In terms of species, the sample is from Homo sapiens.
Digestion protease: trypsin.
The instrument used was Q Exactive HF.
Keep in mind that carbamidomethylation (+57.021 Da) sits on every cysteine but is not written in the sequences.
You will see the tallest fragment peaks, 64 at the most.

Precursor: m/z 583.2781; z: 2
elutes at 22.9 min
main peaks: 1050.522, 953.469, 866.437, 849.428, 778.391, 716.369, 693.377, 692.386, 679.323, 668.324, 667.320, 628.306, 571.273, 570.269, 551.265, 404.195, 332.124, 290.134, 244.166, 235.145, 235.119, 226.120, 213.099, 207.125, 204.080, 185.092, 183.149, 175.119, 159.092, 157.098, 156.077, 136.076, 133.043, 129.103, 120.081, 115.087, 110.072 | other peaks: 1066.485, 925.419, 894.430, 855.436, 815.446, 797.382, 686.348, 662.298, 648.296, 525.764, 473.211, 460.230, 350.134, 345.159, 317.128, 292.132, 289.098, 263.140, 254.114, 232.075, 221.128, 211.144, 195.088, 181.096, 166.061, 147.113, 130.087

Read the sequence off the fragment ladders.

Precursor (2+) at m/z 583.2781: neutral mass 1164.542 Da.

y-ion ladder, read starting at the C-terminus, from H2O plus a proton (19.018):
y1 147.113: +128.095 = K
y2 244.166: +97.053 = P
y3 404.195: +160.029 = C(+57.02)
y4 551.265: +147.070 = F
y5 679.323: +128.058 = Q
y6 778.391: +99.068 = V
y7 849.428: +71.037 = A
y9 1066.485: +217.057 = a mass that would fit C(+57.02) + G
Between the last y ion and the whole peptide (MH+): 99.06 = V

b ladder, starting at 1.007 for a proton, read from the N-terminus:
b ion 157.098: +156.091 = a mass that would fit R, or G + V
b ion 317.128: +160.030 = C(+57.02)

Joining the ladders at b 157.098 and y 1066.485: 57.03 = G

VGCAVQFCPK matches; calculated mass 1164.542 Da.

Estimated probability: 99%
Ion assignments: {"120.081": "F immonium", "133.043": "C(cam) immonium", "129.103": "a2", "778.391": "y6", "157.098": "b2", "244.166": "y2", "849.428": "y7", "679.323": "y5", "404.195": "y3", "551.265": "y4", "1066.485": "y9", "147.113": "y1", "662.298": "y5-NH3", "317.128": "b3", "289.098": "internal GCA", "130.087": "y1-NH3"}